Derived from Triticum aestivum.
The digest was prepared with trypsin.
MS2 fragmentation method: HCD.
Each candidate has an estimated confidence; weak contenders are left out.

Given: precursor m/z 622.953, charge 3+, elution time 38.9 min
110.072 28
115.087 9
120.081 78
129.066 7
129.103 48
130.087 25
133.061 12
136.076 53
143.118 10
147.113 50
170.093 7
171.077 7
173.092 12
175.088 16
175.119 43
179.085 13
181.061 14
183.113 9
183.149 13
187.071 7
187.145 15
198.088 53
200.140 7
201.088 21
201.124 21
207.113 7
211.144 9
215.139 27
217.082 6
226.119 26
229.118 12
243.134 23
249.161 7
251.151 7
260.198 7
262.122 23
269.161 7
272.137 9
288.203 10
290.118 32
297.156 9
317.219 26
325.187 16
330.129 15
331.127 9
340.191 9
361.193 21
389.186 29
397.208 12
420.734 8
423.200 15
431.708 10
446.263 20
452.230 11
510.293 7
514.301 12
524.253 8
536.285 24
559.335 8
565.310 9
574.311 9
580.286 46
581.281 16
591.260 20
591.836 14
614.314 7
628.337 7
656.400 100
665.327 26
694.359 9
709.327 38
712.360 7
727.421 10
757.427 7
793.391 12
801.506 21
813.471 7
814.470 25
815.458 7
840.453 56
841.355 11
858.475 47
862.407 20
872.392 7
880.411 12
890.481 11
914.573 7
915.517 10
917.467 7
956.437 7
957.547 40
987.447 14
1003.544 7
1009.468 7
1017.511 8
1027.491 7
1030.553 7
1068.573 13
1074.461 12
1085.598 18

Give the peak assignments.
ion	m/z
y1	175.119
y3	452.230
y5	580.286
y6	709.327
y8	987.447
y9	1074.461
b4	423.200
b5	536.285
b6	665.327
b7	793.391
b8	880.411
b9	1027.491
y2-NH3	272.137
b8-H2O	862.407
b8-H2O++	431.708
b9-H2O	1009.468
immonium H	110.072
immonium F	120.081
immonium Y	136.076

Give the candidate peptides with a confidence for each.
{"HGVELEQSFMEGAYNR": "secure, 99%"}

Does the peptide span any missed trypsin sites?
Missed sites: 0.

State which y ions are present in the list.
y1, y3, y5, y6, y8 and y9.

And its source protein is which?
PCI domain-containing protein (CFC21_056459, A0A9R1GHC7), residues 144 to 159; number of other genes with the same peptide: 5.

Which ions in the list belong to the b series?
b4, b5, b6, b7, b8 and b9.